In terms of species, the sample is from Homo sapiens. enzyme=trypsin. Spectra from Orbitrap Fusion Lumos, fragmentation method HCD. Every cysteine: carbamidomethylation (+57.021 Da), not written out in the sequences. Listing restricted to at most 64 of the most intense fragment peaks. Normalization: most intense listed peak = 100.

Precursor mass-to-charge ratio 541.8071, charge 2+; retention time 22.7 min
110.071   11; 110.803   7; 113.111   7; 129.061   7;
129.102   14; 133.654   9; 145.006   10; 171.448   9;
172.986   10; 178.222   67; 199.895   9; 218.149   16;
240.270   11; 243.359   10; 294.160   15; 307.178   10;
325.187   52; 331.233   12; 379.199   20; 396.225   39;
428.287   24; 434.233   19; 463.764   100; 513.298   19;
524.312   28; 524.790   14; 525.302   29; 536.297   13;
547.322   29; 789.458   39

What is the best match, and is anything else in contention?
{"GVHK(+114.04)IASTR": "confident, 99%"}

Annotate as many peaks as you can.
ion	m/z
y7++	463.764
b5++	325.187
y6	789.458
y5	547.322
y4	434.233
y8++	513.298
b3	294.160
a2	129.102
b4	536.297
H immonium	110.071

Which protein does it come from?
Nuclear pore complex protein Nup160 (NUP160, Q12769), residues 719 to 727.

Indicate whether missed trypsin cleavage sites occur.
Count: 0.

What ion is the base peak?
Identity of m/z 463.764: y7++ - the last 7 residues (HKIASTR), charge 2+.

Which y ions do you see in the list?
y4, y5, y6, y7 and y8.